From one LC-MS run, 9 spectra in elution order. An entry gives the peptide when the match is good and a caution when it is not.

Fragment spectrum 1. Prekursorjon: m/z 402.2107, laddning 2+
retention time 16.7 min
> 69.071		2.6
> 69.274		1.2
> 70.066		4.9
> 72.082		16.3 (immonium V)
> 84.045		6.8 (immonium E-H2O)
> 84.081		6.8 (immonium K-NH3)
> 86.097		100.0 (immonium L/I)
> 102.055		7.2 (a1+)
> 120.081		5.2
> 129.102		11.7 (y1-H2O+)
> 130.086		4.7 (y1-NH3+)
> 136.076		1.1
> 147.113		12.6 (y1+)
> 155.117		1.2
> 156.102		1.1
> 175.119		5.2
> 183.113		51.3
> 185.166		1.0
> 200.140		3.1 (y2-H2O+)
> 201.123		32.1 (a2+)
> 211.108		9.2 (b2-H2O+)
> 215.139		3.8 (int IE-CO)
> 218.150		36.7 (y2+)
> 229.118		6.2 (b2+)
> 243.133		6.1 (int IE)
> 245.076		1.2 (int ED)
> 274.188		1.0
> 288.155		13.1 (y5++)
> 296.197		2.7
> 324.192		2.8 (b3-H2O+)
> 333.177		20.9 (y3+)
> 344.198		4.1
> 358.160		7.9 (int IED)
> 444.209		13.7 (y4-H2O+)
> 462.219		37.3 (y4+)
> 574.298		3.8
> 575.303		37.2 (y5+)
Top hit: EVIEDAK
Probability correct: 95%
Alternatives: none close
Calculated mass: 802.4072 Da
Precursor error: -0.5 ppm
Stretches of unproven order: E1-V2

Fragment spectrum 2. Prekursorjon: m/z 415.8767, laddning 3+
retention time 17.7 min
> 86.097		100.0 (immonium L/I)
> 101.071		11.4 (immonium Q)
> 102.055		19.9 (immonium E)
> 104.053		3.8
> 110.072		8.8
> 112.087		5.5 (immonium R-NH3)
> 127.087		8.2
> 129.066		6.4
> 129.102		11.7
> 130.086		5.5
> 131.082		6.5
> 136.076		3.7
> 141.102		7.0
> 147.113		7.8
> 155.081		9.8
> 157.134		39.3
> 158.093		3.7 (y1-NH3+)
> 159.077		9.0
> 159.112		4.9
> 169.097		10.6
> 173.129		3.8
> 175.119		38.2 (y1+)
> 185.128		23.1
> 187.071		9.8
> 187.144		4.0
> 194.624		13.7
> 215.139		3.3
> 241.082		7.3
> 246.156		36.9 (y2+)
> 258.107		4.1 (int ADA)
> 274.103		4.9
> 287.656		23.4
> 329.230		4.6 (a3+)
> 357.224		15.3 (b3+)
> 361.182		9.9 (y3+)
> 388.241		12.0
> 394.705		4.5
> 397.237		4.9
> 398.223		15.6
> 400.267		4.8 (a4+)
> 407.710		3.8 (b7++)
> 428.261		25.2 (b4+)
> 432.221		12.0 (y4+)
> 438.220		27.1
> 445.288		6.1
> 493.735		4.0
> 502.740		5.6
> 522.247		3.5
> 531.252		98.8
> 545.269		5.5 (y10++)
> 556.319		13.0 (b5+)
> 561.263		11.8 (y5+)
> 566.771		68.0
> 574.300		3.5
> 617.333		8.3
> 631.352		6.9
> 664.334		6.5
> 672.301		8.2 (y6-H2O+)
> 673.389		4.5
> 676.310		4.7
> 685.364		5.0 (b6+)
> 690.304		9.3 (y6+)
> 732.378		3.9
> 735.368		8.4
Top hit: RSIAQEEADAR
Probability correct: 99%
Alternatives: none close
Calculated mass: 1244.6109 Da
Precursor error: -2.1 ppm
Stretches of unproven order: S2-I3

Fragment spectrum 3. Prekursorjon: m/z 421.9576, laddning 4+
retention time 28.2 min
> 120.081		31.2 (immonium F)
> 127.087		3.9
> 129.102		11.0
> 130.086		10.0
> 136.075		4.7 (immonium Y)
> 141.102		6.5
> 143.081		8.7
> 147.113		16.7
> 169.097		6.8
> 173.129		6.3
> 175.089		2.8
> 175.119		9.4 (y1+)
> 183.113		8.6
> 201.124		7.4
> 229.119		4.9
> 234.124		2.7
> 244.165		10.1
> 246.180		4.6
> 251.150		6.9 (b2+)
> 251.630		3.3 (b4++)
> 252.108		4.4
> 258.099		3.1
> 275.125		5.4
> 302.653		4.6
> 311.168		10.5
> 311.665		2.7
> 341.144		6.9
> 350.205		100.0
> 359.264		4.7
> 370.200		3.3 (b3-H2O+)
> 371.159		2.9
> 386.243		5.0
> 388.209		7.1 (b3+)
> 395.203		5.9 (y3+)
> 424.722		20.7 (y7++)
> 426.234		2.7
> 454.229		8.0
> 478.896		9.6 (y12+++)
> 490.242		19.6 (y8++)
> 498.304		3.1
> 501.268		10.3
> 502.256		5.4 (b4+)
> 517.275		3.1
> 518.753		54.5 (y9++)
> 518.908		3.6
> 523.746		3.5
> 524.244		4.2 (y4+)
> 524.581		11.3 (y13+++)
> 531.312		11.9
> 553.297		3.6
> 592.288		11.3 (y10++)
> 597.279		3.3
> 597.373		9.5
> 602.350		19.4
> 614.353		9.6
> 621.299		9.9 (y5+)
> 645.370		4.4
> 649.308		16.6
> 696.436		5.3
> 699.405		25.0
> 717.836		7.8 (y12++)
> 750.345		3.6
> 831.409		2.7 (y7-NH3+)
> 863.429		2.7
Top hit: LHHNFGMARPEGYR
Probability correct: 99%
Alternatives: none close
Calculated mass: 1683.8052 Da
Precursor error: -2.3 ppm
Stretches of unproven order: A8-R9, G12-Y13

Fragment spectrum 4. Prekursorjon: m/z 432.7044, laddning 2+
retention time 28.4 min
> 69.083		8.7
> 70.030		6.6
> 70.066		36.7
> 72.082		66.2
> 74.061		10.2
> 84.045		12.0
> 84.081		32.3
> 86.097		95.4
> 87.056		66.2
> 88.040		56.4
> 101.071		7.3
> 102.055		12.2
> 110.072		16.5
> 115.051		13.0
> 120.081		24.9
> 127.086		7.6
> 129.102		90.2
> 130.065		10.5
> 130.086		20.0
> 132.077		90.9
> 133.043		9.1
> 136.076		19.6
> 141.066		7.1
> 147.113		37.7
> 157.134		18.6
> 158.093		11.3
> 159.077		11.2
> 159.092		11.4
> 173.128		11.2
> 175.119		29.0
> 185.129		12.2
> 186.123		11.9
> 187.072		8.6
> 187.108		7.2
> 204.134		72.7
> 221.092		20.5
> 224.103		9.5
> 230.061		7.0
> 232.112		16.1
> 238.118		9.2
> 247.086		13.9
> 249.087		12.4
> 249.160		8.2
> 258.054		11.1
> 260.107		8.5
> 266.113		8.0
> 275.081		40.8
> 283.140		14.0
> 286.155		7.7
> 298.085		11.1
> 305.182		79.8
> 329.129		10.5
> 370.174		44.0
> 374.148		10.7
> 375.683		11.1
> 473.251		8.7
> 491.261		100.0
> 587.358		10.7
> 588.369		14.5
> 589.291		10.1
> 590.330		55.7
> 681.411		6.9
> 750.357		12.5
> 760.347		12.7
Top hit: no peptide assigned

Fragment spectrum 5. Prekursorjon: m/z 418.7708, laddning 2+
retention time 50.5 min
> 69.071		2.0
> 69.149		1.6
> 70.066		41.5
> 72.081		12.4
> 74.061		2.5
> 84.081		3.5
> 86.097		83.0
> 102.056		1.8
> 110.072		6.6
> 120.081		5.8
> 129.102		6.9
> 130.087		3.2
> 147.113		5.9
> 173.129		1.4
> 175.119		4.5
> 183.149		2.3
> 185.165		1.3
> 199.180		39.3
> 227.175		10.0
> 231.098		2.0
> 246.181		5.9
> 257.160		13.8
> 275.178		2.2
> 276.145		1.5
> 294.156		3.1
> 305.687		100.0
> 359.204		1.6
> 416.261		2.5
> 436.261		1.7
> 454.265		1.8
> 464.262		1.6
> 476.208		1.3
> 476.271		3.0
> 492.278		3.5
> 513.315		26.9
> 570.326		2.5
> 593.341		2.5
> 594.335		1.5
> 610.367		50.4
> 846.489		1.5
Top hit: unknown

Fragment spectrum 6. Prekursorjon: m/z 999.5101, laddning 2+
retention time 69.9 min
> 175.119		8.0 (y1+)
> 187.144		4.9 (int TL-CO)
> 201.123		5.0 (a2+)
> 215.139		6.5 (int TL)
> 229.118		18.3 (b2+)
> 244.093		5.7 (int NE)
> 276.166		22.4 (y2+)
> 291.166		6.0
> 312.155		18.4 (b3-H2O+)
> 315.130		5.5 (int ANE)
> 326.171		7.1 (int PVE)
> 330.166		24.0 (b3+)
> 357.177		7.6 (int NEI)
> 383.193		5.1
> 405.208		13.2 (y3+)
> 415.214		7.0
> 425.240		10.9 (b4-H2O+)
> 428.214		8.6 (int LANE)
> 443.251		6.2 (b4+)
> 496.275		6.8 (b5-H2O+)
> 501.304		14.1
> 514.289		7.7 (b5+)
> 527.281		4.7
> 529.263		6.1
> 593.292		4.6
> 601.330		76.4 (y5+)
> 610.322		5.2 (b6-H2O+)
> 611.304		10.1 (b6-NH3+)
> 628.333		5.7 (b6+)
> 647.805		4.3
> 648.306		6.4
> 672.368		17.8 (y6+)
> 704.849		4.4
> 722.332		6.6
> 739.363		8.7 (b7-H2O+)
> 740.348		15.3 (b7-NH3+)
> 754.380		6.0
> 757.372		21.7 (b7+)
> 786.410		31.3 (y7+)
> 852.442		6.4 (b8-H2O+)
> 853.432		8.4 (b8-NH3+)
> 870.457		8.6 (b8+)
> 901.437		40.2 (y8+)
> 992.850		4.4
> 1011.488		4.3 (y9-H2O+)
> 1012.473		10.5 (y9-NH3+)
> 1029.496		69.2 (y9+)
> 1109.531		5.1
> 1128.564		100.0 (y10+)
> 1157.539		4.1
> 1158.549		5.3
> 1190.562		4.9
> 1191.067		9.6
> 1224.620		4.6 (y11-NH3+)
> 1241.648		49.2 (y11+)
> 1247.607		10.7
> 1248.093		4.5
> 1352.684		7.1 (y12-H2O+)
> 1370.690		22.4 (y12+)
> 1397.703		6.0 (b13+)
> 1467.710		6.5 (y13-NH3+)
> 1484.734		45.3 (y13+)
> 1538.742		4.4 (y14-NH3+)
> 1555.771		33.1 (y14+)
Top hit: VETLANEIVQDNAPVETR
Probability correct: 99%
Alternatives: none close
Calculated mass: 1997.0065 Da
Precursor error: -0.5 ppm
Stretches of unproven order: V1-E2, P14-V15

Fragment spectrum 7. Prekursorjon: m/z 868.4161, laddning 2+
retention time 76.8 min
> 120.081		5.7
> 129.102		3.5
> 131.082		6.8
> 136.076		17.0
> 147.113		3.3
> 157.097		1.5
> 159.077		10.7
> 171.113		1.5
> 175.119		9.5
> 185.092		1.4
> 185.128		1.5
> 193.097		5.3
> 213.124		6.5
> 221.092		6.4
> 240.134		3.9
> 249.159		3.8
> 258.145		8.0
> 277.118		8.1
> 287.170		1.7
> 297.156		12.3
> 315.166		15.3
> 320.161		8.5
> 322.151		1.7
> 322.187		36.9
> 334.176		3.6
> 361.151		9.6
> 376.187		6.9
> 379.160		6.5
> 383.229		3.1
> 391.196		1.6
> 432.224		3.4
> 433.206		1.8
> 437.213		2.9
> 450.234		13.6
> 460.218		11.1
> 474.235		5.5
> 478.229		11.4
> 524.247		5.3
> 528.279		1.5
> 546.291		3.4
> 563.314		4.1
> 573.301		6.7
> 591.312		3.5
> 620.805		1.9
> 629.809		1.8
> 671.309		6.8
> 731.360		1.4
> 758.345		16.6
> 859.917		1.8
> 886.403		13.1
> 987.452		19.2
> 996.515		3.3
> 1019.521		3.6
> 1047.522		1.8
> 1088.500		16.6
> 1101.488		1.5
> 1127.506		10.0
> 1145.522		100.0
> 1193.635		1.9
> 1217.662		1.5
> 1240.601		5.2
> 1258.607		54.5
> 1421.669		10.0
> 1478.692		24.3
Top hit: unassigned

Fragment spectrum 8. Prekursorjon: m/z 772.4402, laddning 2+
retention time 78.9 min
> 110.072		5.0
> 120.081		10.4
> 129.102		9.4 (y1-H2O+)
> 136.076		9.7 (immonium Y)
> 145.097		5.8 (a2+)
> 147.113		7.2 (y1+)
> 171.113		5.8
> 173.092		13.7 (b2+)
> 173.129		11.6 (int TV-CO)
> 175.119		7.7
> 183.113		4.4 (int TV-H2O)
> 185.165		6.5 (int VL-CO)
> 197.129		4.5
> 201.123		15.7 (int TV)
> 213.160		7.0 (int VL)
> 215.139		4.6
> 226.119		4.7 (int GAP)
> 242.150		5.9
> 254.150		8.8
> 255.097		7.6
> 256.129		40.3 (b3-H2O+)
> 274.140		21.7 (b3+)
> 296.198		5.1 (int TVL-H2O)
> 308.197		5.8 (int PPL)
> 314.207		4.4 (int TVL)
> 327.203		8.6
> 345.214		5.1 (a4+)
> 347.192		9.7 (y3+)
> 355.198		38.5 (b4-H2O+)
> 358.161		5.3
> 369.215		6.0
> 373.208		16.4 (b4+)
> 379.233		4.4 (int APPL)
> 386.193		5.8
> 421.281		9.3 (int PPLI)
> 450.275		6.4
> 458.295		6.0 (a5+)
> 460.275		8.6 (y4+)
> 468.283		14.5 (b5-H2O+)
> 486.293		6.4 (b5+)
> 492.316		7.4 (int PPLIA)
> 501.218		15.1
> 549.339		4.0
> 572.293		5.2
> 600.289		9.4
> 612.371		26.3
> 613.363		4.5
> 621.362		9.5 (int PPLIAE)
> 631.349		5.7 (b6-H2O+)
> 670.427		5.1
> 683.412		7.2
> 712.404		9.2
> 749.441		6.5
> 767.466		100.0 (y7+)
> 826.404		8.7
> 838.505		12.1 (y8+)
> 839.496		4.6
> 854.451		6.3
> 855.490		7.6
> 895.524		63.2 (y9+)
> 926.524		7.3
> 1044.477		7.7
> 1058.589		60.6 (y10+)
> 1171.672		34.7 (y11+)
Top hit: TATVLYGAPPLIAEK
Probability correct: 99%
Alternatives: none close
Calculated mass: 1542.8657 Da
Precursor error: +0.1 ppm
Stretches of unproven order: T1-A2, P9-L11, A13-E14

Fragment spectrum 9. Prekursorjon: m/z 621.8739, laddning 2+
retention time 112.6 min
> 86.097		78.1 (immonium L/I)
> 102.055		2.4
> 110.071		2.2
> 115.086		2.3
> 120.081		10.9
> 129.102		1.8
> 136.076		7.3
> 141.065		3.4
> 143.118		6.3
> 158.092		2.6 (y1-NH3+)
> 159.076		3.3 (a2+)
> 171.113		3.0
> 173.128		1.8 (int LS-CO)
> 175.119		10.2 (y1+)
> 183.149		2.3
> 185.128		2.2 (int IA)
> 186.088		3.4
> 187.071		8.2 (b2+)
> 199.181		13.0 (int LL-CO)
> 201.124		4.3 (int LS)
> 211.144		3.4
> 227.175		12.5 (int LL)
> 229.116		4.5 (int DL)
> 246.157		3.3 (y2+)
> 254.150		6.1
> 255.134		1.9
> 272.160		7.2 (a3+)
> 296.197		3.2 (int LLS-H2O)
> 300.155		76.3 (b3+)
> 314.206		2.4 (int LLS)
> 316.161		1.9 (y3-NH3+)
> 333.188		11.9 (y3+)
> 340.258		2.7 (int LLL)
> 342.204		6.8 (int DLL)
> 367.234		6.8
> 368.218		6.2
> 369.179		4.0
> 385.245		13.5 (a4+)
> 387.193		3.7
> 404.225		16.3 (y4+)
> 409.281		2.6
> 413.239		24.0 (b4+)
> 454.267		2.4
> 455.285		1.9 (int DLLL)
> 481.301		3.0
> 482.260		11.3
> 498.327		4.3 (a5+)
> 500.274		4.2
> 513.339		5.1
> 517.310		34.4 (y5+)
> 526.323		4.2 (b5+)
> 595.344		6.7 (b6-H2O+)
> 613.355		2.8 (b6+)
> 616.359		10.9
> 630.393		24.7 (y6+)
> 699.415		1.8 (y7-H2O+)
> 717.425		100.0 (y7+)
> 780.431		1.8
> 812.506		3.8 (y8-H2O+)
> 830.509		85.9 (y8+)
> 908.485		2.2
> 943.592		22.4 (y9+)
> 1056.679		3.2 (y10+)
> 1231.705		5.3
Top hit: ADLLLSIIASAR
Probability correct: 99%
Alternatives: none close
Calculated mass: 1241.7343 Da
Precursor error: -0.9 ppm
Stretches of unproven order: A1-D2

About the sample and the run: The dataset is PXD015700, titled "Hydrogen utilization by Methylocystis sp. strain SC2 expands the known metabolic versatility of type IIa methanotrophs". The sample under study is from Methylocystis hydrogenophila. Conditions of this sample: strain: SC2; material: cells. Proteins were digested with trypsin. The peptides were measured on Q Exactive.